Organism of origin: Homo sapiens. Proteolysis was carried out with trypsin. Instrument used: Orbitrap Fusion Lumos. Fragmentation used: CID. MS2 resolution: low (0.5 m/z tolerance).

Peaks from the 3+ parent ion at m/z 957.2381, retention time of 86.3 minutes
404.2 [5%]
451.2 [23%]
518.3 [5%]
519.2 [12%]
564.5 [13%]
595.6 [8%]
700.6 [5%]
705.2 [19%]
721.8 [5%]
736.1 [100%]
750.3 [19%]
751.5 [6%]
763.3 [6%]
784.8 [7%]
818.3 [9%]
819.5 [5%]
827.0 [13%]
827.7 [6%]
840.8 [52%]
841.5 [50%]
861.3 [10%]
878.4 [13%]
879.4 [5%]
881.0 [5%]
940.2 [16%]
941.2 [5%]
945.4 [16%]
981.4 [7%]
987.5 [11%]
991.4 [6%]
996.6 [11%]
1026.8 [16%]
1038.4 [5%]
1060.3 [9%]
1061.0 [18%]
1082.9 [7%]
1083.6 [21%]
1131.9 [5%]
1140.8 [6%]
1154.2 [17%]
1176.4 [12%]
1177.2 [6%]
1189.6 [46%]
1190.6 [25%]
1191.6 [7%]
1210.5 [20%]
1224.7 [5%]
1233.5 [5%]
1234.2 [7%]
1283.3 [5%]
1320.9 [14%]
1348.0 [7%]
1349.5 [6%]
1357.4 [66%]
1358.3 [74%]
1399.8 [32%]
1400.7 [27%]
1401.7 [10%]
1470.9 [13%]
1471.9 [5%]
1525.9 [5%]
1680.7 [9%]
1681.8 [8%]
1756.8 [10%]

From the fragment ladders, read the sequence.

From precursor m/z 957.2381 and charge 3+, the neutral mass comes to 2868.692 Da.

y ions: C-terminus first, starting mass water plus a proton (19.018):
y1 451.2: +432.2 = K(+304.21)
y2 564.5: +113.3 = L/I
y3 750.3: +185.8 = W
y4 878.4: +128.1 = Q
y5 991.4: +113.0 = L/I
y7 1189.6: +198.2 = a gap consistent with P + T, or V + V
y9 1399.8: +210.2 = a gap consistent with L/I + P
The last y ion falls 1469.9 short of MH+, which corresponds to a gap that this step does not resolve

Starting from a proton (1.007), the b series reads from the N-terminus:
b1 404.2: +403.2 = V with the terminal +304.21
b2 519.2: +115.0 = D
b ion 705.2: +186.0 = a gap consistent with W, or A + D, or E + G, or S + V
b ion 818.3: +113.1 = L/I
b ion 981.4: +163.1 = Y
b ion 1038.4: +57.0 = G
b ion 1470.9: +432.5 = K(+304.21)
b ion 1680.7: +209.8 = a gap consistent with L/I + P

Partial sequence: (tmtpro)-VD{186.0}LYGK(tmtpro){209.8}{198.2}LQWLK(tmtpro). I and L are not distinguished.

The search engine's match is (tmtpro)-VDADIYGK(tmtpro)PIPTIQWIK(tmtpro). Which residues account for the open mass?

186.0 Da is AD, whose residues add up to 186.064.
209.8 Da is PI, whose residues add up to 210.137.
198.2 Da is PT, whose residues add up to 198.100.
Its calculated mass is 2868.693 Da, and the precursor gives 2868.692.

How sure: 0.99
Matched peaks: b1 at 404.2, y1 at 451.2, b2 at 519.2, y2 at 564.5, y9(2+) at 700.6, b4 at 705.2, b8(2+) at 736.1, y3 at 750.3, y3 isotope at 751.5, b5 at 818.3, b5 isotope at 819.5, b10(2+) at 840.8, y4-17 at 861.3, y4 at 878.4, y4 isotope at 879.4, b12(2+) at 940.2, y11(2+) at 945.4, b6 at 981.4, b13-18(2+) at 987.5, y5 at 991.4, b13(2+) at 996.6, y12(2+) at 1026.8, b7 at 1038.4, b14(2+) at 1061.0, y13(2+) at 1083.6, y14(2+) at 1140.8, y15(2+) at 1176.4, y7 at 1189.6, y7 isotope at 1190.6, b16(2+) at 1210.5, y16-18(2+) at 1224.7, y16(2+) at 1233.5, y9 at 1399.8, y9 isotope at 1400.7, b8 at 1470.9, b8 isotope at 1471.9, b10 at 1680.7, b10 isotope at 1681.8